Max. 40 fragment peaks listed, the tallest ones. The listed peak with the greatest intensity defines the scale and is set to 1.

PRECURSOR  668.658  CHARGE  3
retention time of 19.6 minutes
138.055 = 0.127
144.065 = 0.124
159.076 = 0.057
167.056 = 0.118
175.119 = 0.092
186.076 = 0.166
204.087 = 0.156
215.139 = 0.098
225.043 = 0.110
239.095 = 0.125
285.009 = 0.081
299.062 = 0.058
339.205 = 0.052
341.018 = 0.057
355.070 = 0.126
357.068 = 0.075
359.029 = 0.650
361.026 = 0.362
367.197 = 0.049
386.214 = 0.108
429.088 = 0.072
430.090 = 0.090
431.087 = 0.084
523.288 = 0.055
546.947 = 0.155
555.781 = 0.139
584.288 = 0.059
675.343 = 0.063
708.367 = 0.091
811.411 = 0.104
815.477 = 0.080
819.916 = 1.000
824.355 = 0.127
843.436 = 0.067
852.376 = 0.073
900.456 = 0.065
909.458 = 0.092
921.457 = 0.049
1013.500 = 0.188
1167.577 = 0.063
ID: no confident match
Observed mass: 2002.952 Da

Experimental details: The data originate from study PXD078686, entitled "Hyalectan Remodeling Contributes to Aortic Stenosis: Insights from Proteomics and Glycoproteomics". Sample from Homo sapiens. Human aortic valve leaflets from heart transplant donors (controls) and from patients with calcific aortic valve disease, the latter split into noncalcified and calcified regions, were profiled by extracellular matrix proteomics to study hyalectan remodelling. This dataset holds the guanidine hydrochloride (core matrisome) extracts. Proteins were digested with trypsin. For these measurements the instrument was Q Exactive HF and fragmentation was done by HCD.